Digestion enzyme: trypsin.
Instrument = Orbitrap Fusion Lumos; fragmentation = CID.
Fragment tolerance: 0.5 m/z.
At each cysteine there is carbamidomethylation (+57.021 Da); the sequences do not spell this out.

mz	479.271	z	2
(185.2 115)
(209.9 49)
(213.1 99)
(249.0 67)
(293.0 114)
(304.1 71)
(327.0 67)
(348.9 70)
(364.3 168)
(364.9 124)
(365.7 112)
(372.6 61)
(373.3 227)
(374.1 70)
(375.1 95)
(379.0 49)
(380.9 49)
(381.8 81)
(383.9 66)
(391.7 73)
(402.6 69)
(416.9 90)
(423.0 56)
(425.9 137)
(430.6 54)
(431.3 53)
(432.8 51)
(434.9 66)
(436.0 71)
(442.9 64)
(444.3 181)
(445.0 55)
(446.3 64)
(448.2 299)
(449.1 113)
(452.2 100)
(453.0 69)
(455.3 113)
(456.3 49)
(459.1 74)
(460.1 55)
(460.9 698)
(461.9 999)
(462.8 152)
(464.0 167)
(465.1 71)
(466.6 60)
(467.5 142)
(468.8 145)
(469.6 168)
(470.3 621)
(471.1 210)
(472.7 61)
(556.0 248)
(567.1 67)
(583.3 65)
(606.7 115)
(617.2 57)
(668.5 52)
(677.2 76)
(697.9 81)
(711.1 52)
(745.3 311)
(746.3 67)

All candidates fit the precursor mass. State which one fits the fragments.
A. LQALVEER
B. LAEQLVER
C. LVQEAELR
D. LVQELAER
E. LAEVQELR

Choice D (LVQELAER).

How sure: 98%
Ions assigned: 185.2: a2 | 213.1: b2 | 304.1: y2 | 373.3: y6++ | 375.1: y3 | 452.2: b4-H2O | 583.3: b5 | 617.2: y5 | 745.3: y6 | 746.3: y6 iso1